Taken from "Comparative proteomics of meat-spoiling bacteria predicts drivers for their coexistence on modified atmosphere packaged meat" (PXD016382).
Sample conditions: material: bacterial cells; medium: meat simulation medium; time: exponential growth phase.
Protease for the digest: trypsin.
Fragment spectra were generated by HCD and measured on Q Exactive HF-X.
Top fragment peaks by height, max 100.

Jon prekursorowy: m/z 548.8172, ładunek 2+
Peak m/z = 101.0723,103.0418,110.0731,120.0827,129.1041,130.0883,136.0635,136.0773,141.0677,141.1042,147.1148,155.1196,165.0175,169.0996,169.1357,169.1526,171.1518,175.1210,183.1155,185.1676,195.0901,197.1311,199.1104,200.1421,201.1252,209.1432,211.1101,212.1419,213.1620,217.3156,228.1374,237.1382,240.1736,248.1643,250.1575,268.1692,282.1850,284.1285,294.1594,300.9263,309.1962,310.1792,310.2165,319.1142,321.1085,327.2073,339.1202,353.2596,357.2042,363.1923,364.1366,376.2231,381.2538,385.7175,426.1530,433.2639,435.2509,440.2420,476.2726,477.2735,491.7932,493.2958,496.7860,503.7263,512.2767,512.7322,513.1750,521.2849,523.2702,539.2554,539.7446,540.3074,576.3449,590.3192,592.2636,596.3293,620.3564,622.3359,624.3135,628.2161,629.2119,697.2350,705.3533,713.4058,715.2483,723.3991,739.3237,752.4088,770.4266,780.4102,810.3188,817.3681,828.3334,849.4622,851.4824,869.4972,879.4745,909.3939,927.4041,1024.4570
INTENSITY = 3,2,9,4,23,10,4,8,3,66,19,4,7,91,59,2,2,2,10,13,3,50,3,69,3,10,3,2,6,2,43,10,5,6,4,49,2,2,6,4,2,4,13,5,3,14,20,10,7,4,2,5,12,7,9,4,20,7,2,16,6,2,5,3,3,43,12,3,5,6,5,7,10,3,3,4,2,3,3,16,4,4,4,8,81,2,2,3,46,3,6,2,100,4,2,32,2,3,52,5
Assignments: 110.0731 imm. H | 129.1041 y1-H2O | 130.0883 y1-NH3 | 147.1148 y1 | 200.1421 a2 | 211.1101 b2-NH3 | 228.1374 b2 | 248.1643 y2 | 294.1594 VGH internal | 309.1962 b3-H2O | 310.1792 b3-NH3 | 327.2073 b3 | 357.2042 y7^2 | 376.2231 y4 | 385.7175 y8^2 | 435.2509 y9^2 | 477.2735 y5 | 491.7932 y10^2 | 493.2958 a5 | 521.2849 b5 | 540.3074 precursor-NH3^2 | 576.3449 y6 | 620.3564 b6 | 713.4058 y7 | 752.4088 y8-H2O | 770.4266 y8 | 849.4622 b9 | 851.4824 y9-H2O | 869.4972 y9
Potential peptides: {"NLVGHVTGATK": "99%"}
Mass error: +14.7 ppm
Matched intensity: 30%
Bonds covered: 9 of 10
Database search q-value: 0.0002
Source protein: DUF948 domain-containing protein (RAK27_06810, A0AAW9JXK2)
Organism: Carnobacterium maltaromaticum
Measured neutral mass: 1095.620 Da
Order not fixed by the main ion series: G8-A9